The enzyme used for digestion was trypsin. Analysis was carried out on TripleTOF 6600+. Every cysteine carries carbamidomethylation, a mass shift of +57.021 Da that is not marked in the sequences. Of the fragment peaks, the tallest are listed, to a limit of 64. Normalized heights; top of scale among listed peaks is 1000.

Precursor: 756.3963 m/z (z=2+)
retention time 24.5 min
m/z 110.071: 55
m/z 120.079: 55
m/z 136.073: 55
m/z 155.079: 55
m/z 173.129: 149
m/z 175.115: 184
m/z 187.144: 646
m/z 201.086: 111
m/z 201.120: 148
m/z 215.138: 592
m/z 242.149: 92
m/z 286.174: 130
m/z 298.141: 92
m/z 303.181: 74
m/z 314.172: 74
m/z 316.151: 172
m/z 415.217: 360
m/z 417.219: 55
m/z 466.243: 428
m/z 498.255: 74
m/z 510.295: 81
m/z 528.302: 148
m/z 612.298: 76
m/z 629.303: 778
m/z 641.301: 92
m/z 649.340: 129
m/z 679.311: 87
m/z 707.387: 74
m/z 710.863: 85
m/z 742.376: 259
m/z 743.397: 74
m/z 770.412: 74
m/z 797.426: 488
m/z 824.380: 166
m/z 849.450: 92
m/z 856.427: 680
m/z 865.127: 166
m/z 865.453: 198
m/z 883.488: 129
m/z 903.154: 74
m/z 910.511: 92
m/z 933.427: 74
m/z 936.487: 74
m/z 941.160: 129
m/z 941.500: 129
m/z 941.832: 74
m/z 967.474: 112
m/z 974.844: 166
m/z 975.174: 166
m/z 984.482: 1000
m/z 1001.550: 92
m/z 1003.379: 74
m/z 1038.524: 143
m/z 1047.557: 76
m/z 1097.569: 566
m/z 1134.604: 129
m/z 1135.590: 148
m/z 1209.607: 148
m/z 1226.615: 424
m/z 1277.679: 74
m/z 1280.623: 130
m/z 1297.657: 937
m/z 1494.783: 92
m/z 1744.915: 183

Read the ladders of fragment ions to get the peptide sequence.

The neutral mass calculated from the precursor m/z 756.3963 and charge 2+ is 1510.778 Da.

The y-ion series, read from the C-terminus, with a start of 19.018 (water plus a proton):
y2 303.181: +284.163 = a gap consistent with Q + R
y3 466.243: +163.062 = Y
y4 629.303: +163.060 = Y
y5 742.376: +113.073 = L/I
y6 856.427: +114.051 = N
y7 984.482: +128.055 = Q
y8 1097.569: +113.087 = L/I
y9 1226.615: +129.046 = E
y10 1297.657: +71.042 = A
Remaining mass between the last y ion and MH+: 214.13 = a gap consistent with L/I + T

In the b series, reading runs from the N-terminus and begins at a proton (1.007):
b2 215.138: +214.131 = a gap consistent with L/I + T
b3 286.174: +71.036 = A
b4 415.217: +129.043 = E
b5 528.302: +113.085 = L/I
b7 770.412: +242.110 = a gap consistent with E + L/I, or N + Q
b8 883.488: +113.076 = L/I
b10 1209.607: +326.119 = maybe Y + Y
Whole peptide (MH+, less water) minus the last b ion: 284.17 = a gap consistent with Q + R

Partial sequence: (214.131 Da)AELQNLYY(284.163 Da). I and L are not distinguished.

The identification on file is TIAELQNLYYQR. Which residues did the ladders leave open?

Gap 214.131 -> TI (214.132)
Gap 284.163 -> QR (284.160)
Peptide mass: 1510.778 Da (calculated).

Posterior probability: 99%
Assigned peaks: {"187.14": "a2+", "201.09": "AE internal", "215.14": "b2+", "242.15": "LQ internal", "286.17": "b3+", "303.18": "y2+", "314.17": "IAE internal", "415.22": "b4+", "466.24": "y3+", "510.30": "b5-H2O+", "528.30": "b5+", "629.30": "y4+", "649.34": "y10++", "742.38": "y5+", "770.41": "b7+", "856.43": "y6+", "883.49": "b8+", "967.47": "y7-NH3+", "984.48": "y7+", "1097.57": "y8+", "1209.61": "b10+", "1226.62": "y9+", "1280.62": "y10-NH3+", "1297.66": "y10+"}
Probably co-isolated: VTDLSLYDLKGAPGVAADVSHIPTHSTVR (4+), giving b3+ 316.15, y7+ 797.43, y8+ 910.51, y10+ 1134.60